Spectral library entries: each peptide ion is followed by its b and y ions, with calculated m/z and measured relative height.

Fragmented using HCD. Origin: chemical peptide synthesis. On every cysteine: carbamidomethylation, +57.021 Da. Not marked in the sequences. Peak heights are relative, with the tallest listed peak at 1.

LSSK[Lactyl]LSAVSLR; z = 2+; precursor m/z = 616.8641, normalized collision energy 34
175.12; 0.201 <y1>
201.12; 0.157 <b2>
288.16; 0.193 <b3>
288.20; 0.039 <y2>
375.24; 0.149 <y3>
473.29; 0.019 <y8²⁺>
474.30; 0.088 <y4>
488.27; 0.059 <b4>
516.81; 0.029 <y9²⁺>
545.34; 0.152 <y5>
560.32; 0.014 <y10²⁺>
632.37; 1.000 <y6>
688.39; 0.034 <b6>
745.46; 0.853 <y7>
945.57; 0.157 <y8>
1032.60; 0.294 <y9>
1119.64; 0.206 <y10>

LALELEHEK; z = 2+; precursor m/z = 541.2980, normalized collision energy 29
147.11; 0.060 <y1>
185.13; 0.700 <b2>
276.16; 0.070 <y2>
298.21; 0.100 <b3>
392.70; 0.050 <y6²⁺>
413.21; 0.230 <y3>
427.26; 0.090 <b4>
449.24; 0.720 <y7²⁺>
484.76; 0.370 <y8²⁺>
542.26; 0.200 <y4>
655.34; 0.550 <y5>
669.38; 0.010 <b6>
784.38; 0.730 <y6>
806.44; 0.030 <b7>
897.47; 1.000 <y7>
935.48; 0.040 <b8>
968.50; 0.430 <y8>

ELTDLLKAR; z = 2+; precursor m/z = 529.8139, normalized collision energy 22
175.12; 0.120 <y1>
243.13; 0.380 <b2>
246.16; 0.230 <y2>
300.71; 0.070 <y5²⁺>
344.18; 0.100 <b3>
358.23; 0.070 <y6²⁺>
374.25; 0.340 <y3>
408.75; 0.980 <y7²⁺>
459.21; 0.170 <b4>
465.29; 0.450 <y8²⁺>
487.34; 0.410 <y4>
572.29; 0.160 <b5>
600.42; 0.330 <y5>
685.38; 0.110 <b6>
715.45; 0.350 <y6>
813.47; 0.020 <b7>
816.49; 1.000 <y7>
884.51; 0.050 <b8>

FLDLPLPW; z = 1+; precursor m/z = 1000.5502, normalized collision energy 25
261.16; 0.030 <b2>
302.15; 1.000 <y2>
376.19; 0.280 <b3>
415.23; 0.020 <y3>
489.27; 0.170 <b4>
512.29; 0.360 <y4>
586.32; 0.290 <b5>
625.37; 0.030 <y5>
699.41; 0.210 <b6>

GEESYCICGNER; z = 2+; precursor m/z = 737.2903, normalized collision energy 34
175.12; 1.000 <y1>
187.07; 0.533 <b2>
316.11; 0.457 <b3>
403.15; 0.412 <b4>
475.23; 0.077 <y4>

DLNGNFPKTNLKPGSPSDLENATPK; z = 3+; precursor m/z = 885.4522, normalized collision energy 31
147.11; 0.060 <y1>
229.12; 0.070 <b2>
244.17; 0.240 <y2>
343.16; 0.030 <b3>
345.21; 0.030 <y3>
400.18; 0.020 <b4>
416.25; 0.030 <y4>
514.23; 0.040 <b5>
530.29; 0.030 <y5>
536.27; 0.030 <y10²⁺>
579.79; 0.020 <y11²⁺>
656.82; 0.110 <y13²⁺>
661.29; 0.030 <b6>
720.39; 0.020 <b13²⁺>
772.42; 0.040 <y7>
884.96; 0.030 <y17²⁺>
886.44; 1.000 <b8>
941.97; 0.030 <b18²⁺>
974.48; 0.050 <y9>
987.49; 0.030 <b9>
997.53; 0.070 <y19²⁺>
998.51; 0.050 <b19²⁺>
1071.53; 0.140 <y10>
1101.53; 0.040 <b10>
1155.57; 0.020 <b22²⁺>
1158.56; 0.030 <y11>
1206.10; 0.030 <b23²⁺>
1214.62; 0.050 <b11>
1215.59; 0.080 <y12>
1312.64; 0.260 <y13>
1342.71; 0.060 <b12>

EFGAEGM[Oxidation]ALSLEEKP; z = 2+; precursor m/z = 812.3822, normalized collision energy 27
116.07; 0.280 <y1>
244.17; 0.480 <y2>
277.12; 0.200 <b2>
334.14; 0.290 <b3>
373.21; 0.290 <y3>
405.18; 0.200 <b4>
502.25; 0.530 <y4>
534.22; 0.180 <b5>
591.24; 0.020 <b6>
610.30; 0.050 <y11²⁺>
615.33; 0.340 <y5>
645.82; 0.030 <y12²⁺>
674.33; 0.150 <y13²⁺>
702.37; 0.870 <y6>
738.28; 0.100 <b7>
747.86; 0.090 <y14²⁺>
809.31; 0.110 <b8>
815.45; 0.370 <y7>
886.49; 0.490 <y8>
922.40; 0.200 <b9>
1009.43; 0.060 <b10>
1033.52; 0.150 <y9>
1090.54; 1.000 <y10>
1122.51; 0.070 <b11>
1219.59; 0.500 <y11>
1251.56; 0.090 <b12>
1290.62; 0.100 <y12>
1347.65; 0.300 <y13>
1380.60; 0.120 <b13>